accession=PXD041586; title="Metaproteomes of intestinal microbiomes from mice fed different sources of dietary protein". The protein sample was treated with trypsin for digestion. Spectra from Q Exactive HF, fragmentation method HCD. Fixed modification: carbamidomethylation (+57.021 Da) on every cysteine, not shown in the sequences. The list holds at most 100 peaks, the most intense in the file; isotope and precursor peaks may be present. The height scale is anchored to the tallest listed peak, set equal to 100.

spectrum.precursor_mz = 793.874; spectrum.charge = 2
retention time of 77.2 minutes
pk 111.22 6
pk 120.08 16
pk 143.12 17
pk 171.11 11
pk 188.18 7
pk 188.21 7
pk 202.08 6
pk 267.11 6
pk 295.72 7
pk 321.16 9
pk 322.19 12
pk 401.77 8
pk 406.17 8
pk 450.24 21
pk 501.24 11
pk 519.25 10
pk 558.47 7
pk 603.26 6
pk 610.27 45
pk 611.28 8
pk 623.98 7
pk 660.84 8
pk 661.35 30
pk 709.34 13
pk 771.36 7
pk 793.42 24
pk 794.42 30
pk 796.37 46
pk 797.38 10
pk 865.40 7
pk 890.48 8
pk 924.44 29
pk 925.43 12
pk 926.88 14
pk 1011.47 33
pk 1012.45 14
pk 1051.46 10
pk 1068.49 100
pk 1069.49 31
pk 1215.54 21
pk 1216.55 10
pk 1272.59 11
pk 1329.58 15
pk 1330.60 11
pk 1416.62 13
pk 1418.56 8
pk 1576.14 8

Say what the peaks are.
322.19 -> y2 +FR, 450.24 -> y4 +GA, 610.27 -> y5 +C, 709.34 -> y6 +V, 796.37 -> y7 +S, 924.44 -> y8 +Q, 1011.47 -> y9 +S, 1068.49 -> y10 +G, 1215.54 -> y11 +F, 1272.59 -> y12 +G, 1329.58 -> y13 +G, 1416.62 -> y14 +S, 171.11 -> b2 +GL, 519.25 -> b6, 1051.46 -> y10-NH3, 501.24 -> b6-H2O, 143.12 -> a2, 202.08 -> int SGG, 120.08 -> F immonium, 611.28 -> y5 isotope, 1069.49 -> y10 isotope, 1216.55 -> y11 isotope

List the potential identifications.
GLSGGFGSQSVCGAFR (prob. 99%)

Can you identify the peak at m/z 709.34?
m/z 709.34, ion y6, the last 6 residues (VCGAFR), charge 1+.

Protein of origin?
Keratin, type II cuticular Hb1 (Krt81, Q9ERE2, Mus musculus), residues 40 to 55; the same sequence is also encoded elsewhere (other genes: 2).

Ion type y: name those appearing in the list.
y2, y4, y5, y6, y7, y8, y9, y10, y11, y12, y13 and y14.

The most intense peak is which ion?
The ion at m/z 1068.49 is y10, corresponding to the last 10 residues (GSQSVCGAFR), charge 1+.